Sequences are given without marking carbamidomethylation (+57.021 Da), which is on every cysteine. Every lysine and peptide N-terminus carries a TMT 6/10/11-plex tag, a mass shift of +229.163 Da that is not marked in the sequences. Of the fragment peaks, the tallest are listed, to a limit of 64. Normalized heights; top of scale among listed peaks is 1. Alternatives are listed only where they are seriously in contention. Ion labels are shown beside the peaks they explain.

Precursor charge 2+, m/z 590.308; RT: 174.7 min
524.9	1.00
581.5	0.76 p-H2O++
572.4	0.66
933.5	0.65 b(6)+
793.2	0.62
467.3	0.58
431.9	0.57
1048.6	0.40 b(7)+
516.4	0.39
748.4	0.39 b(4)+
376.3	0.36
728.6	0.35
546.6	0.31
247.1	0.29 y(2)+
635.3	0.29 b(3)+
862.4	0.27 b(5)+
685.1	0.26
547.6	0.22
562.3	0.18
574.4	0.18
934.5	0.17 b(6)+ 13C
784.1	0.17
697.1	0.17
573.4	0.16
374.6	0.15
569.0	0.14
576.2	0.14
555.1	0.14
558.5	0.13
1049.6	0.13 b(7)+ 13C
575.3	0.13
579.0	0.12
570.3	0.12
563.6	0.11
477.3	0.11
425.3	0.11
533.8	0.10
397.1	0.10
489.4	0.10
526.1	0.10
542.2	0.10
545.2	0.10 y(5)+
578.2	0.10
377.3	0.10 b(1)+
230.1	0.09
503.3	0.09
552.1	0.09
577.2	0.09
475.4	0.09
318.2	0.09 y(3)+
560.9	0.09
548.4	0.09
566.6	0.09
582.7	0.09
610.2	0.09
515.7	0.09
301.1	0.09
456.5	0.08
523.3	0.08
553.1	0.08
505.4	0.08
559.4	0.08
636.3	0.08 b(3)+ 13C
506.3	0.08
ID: FEELNADL
P(correct): 99%
Other candidates: none
Formula: C50[13C]4H83N10[15N]O18
Theoretical neutral mass: 1178.6022 Da
Explained intensity: 28%
Bonds covered: 6 of 7
Precursor neutral mass: 1178.601 Da
Residues whose order the peaks leave open: none

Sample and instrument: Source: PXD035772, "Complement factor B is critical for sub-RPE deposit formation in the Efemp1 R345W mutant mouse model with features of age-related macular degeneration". The sample was prepared from Mus musculus. The protease here was trypsin. The spectra come from Orbitrap Fusion Lumos, and fragmentation was by CID. Fragment tolerance: 0.5 m/z.